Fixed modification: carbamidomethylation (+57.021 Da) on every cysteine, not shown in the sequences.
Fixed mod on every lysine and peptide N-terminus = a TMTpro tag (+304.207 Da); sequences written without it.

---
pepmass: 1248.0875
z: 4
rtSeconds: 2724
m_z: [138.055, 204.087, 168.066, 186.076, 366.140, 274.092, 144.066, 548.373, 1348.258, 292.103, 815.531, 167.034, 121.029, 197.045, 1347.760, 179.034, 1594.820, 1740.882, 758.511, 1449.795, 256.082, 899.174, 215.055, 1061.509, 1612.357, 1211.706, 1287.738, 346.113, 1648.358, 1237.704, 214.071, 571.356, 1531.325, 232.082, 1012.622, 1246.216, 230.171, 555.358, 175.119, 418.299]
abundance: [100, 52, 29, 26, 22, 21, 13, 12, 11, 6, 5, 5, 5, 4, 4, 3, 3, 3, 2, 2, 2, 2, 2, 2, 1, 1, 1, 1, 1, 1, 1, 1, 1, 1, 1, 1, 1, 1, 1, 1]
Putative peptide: LHINHNN[+2495.8679]LTESVGPLPK selected as M+2
Posterior probability: 90%
Competing matches: none found
Calculated mass: 4986.2882 Da
Bonds covered: 5 of 16
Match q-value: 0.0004
From protein: Lumican (LUM, P51884)
Location: 121-137
Taxon: Homo sapiens
Precursor neutral mass: 4988.321 Da (M+2 peak)
Stretches of unproven order: I3-V12, P14-L15, P16-K17
Interpreted peaks: y2 at 548.373, y4 at 758.511, y5 at 815.531, b1 at 418.299, b2 at 555.358, ox HexNAc fragment at 138.055, ox HexNAc fragment at 144.066, ox HexNAc-2H2O at 168.066, ox HexNAc-H2O at 186.076, ox HexNAc at 204.087, ox NeuAc-H2O at 274.092, ox NeuAc at 292.103, ox HexHexNAc at 366.140, Y0++ at 1246.216, Y1++ at 1347.760, Y1++ iso1 at 1348.258

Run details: The biological material was derived from Homo sapiens. Conditions of this sample: material: aortic valve leaflet; extract: guanidine HCl extract, glycopeptide enriched (HILIC-Z); multiplexed groups: control valve, noncalcified and calcified regions of diseased valve, pooled reference. Peptides were produced with trypsin as the protease. Tandem mass spectra were obtained on Orbitrap Ascend by means of HCD fragmentation.